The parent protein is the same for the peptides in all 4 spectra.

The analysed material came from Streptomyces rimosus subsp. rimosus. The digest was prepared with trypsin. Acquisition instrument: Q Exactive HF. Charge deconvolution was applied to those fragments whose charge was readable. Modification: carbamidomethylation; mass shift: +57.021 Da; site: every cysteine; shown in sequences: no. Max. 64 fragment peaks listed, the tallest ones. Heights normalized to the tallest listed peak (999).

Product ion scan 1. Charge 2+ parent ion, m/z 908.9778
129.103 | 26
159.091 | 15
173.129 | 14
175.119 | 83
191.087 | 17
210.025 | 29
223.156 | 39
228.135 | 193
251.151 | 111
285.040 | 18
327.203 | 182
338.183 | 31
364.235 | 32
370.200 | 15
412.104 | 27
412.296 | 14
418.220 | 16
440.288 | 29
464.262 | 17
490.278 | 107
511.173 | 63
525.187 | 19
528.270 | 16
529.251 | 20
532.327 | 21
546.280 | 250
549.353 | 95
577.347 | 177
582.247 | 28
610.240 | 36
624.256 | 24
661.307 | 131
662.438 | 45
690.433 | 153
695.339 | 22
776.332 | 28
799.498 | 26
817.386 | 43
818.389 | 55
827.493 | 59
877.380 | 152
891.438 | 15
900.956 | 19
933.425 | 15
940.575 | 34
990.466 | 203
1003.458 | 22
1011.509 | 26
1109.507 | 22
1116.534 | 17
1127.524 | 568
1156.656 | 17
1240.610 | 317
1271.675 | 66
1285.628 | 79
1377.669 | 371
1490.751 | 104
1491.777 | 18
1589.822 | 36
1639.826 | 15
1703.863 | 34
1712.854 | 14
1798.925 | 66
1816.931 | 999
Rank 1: LNVLHLHLTDDQGWR
Confidence: confident
Not ruled out: none
Fragment annotation: y9 1127.524, y11 1377.669, y10 1240.610, y4 546.280, y8 990.466, b2 228.135, b3 327.203, b5 577.347, b6 690.433, y7 877.380, y5 661.307, int(LH) 251.151, y12 1490.751, a5 549.353, y1 175.119, b11 1271.675, b7 827.493, a6 662.438, int(LH-28) 223.156, y13 1589.822, b8 940.575, y14 1703.863, int(LHL) 364.235, b4 440.288, y6 776.332, a7 799.498, y9-18 1109.507, y4-17 529.251, int(NVLH) 464.262, b10 1156.656, y4-18 528.270, y3 418.220, imm(W) 159.091, a4 412.296

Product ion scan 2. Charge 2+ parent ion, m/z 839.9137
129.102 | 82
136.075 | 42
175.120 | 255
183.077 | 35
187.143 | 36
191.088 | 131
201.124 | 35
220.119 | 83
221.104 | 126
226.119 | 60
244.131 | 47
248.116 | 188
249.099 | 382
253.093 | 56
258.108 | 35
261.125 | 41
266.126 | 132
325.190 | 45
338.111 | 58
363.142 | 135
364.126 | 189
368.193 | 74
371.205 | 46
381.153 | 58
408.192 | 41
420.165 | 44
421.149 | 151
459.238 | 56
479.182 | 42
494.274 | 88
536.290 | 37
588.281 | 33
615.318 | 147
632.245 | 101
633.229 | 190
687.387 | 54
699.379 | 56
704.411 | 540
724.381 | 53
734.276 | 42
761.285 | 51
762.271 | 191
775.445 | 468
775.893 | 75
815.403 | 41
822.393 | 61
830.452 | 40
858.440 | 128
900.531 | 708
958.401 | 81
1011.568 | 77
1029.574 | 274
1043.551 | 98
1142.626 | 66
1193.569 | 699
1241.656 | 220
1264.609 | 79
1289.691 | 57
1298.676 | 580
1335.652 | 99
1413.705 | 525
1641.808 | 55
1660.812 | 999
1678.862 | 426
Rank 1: QHDGPDEPVPIGYVR
Confidence: confident
Not ruled out: none
Fragment annotation: y8 900.531, y12 1298.676, y6 704.411, y13 1413.705, b2-17 249.099, y9 1029.574, y1 175.120, y11 1241.656, b7-17 762.271, b6-17 633.229, b3-17 364.126, b2-18 248.116, b4-17 421.149, b3-18 363.142, b2 266.126, b6-18 632.245, y4 494.274, b9-17 958.401, y9-18 1011.568, y14^2 775.893, b3 381.153, int(HD) 253.093, y6-17 687.387, b7-18 761.285, b4-18 420.165, imm(Y) 136.075

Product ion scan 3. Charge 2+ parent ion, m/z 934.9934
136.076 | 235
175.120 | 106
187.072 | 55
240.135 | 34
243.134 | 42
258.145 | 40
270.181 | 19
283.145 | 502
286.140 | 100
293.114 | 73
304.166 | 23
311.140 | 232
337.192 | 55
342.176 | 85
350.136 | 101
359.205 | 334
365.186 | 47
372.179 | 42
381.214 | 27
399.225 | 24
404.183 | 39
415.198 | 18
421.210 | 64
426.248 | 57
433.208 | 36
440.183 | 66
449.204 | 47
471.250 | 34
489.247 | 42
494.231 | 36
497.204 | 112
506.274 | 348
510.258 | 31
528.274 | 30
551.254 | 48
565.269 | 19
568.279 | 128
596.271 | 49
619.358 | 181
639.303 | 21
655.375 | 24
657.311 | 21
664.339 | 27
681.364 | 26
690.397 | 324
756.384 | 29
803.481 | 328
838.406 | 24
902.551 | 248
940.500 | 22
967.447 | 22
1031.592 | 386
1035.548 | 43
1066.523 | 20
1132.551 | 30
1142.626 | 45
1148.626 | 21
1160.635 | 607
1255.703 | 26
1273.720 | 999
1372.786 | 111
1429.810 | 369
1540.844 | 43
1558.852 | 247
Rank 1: FYEGVLEEVLALFPSR
Confidence: confident
Not ruled out: none
Fragment annotation: y11 1273.720, y10 1160.635, a2 283.145, y9 1031.592, y13 1429.810, y4 506.274, y3 359.205, y7 803.481, y6 690.397, y8 902.551, y14 1558.852, imm(Y) 136.076, b2 311.140, y5 619.358, a5 568.279, b4 497.204, y12 1372.786, y1 175.120, int(YEG) 350.136, int(EGV) 286.140, y3-17 342.176, int(YE) 293.114, b3 440.183, int(EG) 187.072, b5 596.271, int(YEGV) 449.204, y10-18 1142.626, y14-18 1540.844, int(LEE) 372.179, int(LE) 243.134, y4-17 489.247, int(VLEE) 471.250, y11-18 1255.703, b7 838.406, int(EGVL) 399.225, b8 967.447, b9 1066.523, int(GVL) 270.181

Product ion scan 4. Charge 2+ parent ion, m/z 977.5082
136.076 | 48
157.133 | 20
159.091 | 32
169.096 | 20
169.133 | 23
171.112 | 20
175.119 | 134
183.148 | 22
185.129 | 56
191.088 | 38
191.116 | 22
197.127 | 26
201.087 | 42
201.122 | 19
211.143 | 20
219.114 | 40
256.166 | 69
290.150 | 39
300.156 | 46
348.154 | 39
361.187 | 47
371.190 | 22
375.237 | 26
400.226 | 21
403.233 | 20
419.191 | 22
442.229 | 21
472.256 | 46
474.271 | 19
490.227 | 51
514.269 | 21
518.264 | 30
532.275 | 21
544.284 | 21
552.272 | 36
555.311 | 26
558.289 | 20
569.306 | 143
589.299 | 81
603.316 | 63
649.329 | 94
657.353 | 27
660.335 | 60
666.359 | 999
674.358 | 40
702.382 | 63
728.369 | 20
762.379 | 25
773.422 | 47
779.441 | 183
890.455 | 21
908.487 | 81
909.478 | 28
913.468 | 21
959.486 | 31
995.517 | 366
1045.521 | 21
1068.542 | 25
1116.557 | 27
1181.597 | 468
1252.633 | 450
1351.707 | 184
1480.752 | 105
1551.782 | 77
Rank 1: LAAFAEVAWSELPPPAER
Confidence: confident
Not ruled out: none
Fragment annotation: y6 666.359, y10 1181.597, y11 1252.633, y9 995.517, y12 1351.707, y7 779.441, y5 569.306, y1 175.119, y13 1480.752, y6-17 649.329, y8 908.487, y14 1551.782, b3 256.166, b6 603.316, b7 702.382, b2 185.129, int(AAFA) 361.187, b8 773.422, int(AEV) 300.156, y4 472.256, int(AE) 201.087, int(AF) 219.114, int(FAE) 348.154, int(AAF) 290.150, imm(W) 159.091, a4 375.237, int(AEVA) 371.190, int(AF-28) 191.116, int(LP-28) 183.148, int(AFAE) 419.191, int(LP) 211.143, int(PA) 169.096, a2 157.133, b4 403.233, int(VA) 171.112, b5 474.271

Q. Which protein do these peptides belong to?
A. beta-N-acetylhexosaminidase (exo I2, A0ABY3Z5X8).

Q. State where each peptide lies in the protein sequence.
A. LNVLHLHLTDDQGWR (184-198), FYEGVLEEVLALFPSR (308-323), QHDGPDEPVPIGYVR (427-441), LAAFAEVAWSELPPPAER (490-507).

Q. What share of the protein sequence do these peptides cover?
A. Coverage 11% (64/557 residues).